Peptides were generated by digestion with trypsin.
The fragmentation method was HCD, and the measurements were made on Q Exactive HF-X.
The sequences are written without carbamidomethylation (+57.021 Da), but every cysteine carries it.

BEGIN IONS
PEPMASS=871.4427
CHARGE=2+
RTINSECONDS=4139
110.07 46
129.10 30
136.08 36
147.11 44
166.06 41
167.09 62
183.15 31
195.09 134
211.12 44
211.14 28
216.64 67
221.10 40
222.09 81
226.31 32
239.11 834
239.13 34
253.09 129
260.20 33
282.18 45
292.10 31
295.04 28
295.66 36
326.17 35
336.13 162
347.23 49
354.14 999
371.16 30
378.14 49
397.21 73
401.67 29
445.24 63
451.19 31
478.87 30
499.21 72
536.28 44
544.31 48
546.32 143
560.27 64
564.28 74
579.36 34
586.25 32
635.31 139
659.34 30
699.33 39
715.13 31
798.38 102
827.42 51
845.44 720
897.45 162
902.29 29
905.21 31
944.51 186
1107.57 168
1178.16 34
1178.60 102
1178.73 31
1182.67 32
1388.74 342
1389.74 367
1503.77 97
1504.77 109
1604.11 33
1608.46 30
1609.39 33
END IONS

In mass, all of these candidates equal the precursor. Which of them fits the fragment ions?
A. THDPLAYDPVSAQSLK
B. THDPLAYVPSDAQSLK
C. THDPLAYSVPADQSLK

B, THDPLAYVPSDAQSLK.

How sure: confident
Annotation:
* 110.07 = Imm-H
* 129.10 = y1-H2O
* 136.08 = Imm-Y
* 147.11 = y1
* 183.15 = PL-CO internal
* 211.12 = a2
* 211.14 = PL internal
* 221.10 = b2-H2O
* 239.11 = b2
* 253.09 = HD internal
* 260.20 = y2
* 282.18 = PLA internal
* 326.17 = DPL internal
* 336.13 = b3-H2O
* 347.23 = y3
* 354.14 = b3
* 371.16 = PSDA internal
* 397.21 = DPLA internal
* 445.24 = PLAY internal
* 451.19 = b4
* 499.21 = PSDAQ internal
* 536.28 = a5
* 544.31 = PLAYV internal
* 546.32 = y5
* 564.28 = b5
* 586.25 = PSDAQS internal
* 635.31 = b6
* 798.38 = b7
* 827.42 = y8-H2O
* 845.44 = y8
* 897.45 = b8
* 944.51 = y9
* 1107.57 = y10
* 1178.60 = y11
* 1388.74 = y13
* 1389.74 = y13 iso1
* 1503.77 = y14
* 1504.77 = y14 iso1